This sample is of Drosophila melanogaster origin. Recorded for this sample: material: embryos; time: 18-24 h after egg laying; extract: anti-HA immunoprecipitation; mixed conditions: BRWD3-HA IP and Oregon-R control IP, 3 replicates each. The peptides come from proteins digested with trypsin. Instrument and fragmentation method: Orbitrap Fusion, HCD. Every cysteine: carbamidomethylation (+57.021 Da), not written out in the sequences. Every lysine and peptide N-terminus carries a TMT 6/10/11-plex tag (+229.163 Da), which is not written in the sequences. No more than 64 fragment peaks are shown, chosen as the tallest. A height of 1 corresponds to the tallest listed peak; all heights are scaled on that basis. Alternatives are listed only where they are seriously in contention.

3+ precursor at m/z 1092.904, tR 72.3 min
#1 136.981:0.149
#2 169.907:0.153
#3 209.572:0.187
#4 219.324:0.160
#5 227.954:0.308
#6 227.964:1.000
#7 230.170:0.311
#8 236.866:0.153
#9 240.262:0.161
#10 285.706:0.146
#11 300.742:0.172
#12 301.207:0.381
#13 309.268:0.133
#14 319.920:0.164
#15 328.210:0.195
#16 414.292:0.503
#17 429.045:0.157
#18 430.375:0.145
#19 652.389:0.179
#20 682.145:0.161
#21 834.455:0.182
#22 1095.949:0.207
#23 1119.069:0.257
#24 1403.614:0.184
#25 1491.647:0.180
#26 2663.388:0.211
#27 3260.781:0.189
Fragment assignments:
y3+	652.39
y11++	834.46
y16++	1119.07
b1+	301.21
b2+	414.29
whole tag	230.17
Rank 1: ALPM(+15.99)PDGLPEDIDNGDVSAKDEFK
Match confidence: 0.60